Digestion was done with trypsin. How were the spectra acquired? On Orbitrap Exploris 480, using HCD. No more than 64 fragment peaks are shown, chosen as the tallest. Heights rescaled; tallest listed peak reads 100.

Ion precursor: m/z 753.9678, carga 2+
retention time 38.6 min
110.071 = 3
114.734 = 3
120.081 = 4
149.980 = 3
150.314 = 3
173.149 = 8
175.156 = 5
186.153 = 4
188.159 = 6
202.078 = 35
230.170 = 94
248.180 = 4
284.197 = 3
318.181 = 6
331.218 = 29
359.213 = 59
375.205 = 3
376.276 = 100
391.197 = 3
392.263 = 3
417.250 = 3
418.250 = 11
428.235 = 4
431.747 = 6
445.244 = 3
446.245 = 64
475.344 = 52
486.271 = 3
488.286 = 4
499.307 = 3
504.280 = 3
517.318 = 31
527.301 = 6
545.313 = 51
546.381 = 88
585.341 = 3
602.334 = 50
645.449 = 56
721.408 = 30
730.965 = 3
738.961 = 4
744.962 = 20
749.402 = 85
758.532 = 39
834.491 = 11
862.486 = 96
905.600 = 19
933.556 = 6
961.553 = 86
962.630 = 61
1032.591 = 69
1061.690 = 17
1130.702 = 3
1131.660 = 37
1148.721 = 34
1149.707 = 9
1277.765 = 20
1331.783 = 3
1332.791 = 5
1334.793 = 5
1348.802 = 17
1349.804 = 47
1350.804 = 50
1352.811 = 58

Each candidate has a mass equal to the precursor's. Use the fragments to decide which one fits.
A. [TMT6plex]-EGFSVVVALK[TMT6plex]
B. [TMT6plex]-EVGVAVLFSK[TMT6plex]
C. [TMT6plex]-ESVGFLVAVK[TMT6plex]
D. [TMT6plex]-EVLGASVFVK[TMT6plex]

Selected: C, [TMT6plex]-ESVGFLVAVK[TMT6plex].

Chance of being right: 0.99
Fragment matches: 376.276 y1, 475.344 y2, 546.381 y3, 645.449 y4, 758.532 y5, 905.600 y6, 962.630 y7, 1061.690 y8, 1148.721 y9, 359.213 b1, 446.245 b2, 545.313 b3, 602.334 b4, 749.402 b5, 862.486 b6, 961.553 b7, 1032.591 b8, 1131.660 b9, 1130.702 y9-H2O, 428.235 b2-H2O, 527.301 b3-H2O, 331.218 a1, 418.250 a2, 517.318 a3, 721.408 a5, 834.491 a6, 933.556 a7, 744.962 precursor-H2O²⁺, 284.197 LVA internal, 318.181 GFL internal, 391.197 SVGF internal, 417.250 VGFL internal, 120.081 immonium F, 230.170 tag ion